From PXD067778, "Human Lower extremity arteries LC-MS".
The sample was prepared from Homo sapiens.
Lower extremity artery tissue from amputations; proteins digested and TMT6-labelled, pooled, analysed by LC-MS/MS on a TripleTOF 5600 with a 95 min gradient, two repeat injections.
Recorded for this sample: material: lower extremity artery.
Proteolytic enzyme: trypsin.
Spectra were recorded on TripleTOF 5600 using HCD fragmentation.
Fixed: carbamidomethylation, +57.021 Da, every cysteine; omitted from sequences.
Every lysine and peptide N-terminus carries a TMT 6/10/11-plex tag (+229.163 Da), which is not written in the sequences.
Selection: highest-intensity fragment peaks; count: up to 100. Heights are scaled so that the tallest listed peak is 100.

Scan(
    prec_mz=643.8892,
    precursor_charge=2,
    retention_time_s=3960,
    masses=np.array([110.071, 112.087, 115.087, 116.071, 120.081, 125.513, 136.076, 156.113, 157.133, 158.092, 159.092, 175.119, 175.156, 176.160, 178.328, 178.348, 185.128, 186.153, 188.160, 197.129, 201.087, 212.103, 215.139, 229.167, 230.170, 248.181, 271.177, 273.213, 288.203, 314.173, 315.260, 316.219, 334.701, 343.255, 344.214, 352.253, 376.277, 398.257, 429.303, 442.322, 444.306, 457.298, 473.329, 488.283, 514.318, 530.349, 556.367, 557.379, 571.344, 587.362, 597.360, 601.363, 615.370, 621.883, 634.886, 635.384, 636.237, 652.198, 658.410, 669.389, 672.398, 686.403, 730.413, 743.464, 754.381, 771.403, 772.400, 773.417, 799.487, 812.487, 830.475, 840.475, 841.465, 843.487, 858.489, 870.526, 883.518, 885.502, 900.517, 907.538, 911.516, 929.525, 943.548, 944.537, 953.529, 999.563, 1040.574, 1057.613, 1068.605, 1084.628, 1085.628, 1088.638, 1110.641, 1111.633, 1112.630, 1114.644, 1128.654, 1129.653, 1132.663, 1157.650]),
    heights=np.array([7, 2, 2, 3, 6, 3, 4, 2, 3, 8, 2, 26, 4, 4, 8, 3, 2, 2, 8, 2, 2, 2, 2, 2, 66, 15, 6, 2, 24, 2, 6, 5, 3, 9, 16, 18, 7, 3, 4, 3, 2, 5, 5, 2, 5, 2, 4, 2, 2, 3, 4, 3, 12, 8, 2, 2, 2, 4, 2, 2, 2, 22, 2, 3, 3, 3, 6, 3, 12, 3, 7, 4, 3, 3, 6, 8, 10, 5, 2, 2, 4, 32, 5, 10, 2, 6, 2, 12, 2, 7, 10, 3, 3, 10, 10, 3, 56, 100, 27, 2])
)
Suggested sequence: NLGTALAELR
Reliability: 90%
Lower-ranked matches: -
Mods: only the fixed ones; Molecular formula: C53[13C]4H100N15[15N]O17; Monoisotopic mass: 1285.7557 Da; Mass error: +6.3 ppm; Bond coverage: 9 of 9; Observed mass: 1285.764 Da
Fragment ions:
| m/z | ion |
|---|---|
| 112.087 | imm R-NH3 |
| 158.092 | y1-NH3 |
| 175.119 | y1 |
| 230.170 | tag ion |
| 271.177 | y2-NH3 |
| 288.203 | y2 |
| 314.173 | int. LAE |
| 316.219 | a1 |
| 344.214 | b1 |
| 429.303 | a2 |
| 457.298 | b2 |
| 488.283 | y4 |
| 514.318 | b3 |
| 597.360 | b4-H2O |
| 601.363 | y5 |
| 615.370 | b4 |
| 634.886 | prec-H2O++ |
| 635.384 | prec-H2O++ 13C |
| 658.410 | a5 |
| 672.398 | y6 |
| 686.403 | b5 |
| 799.487 | b6 |
| 830.475 | y8 |
| 870.526 | b7 |
| 943.548 | y9 |
| 999.563 | b8 |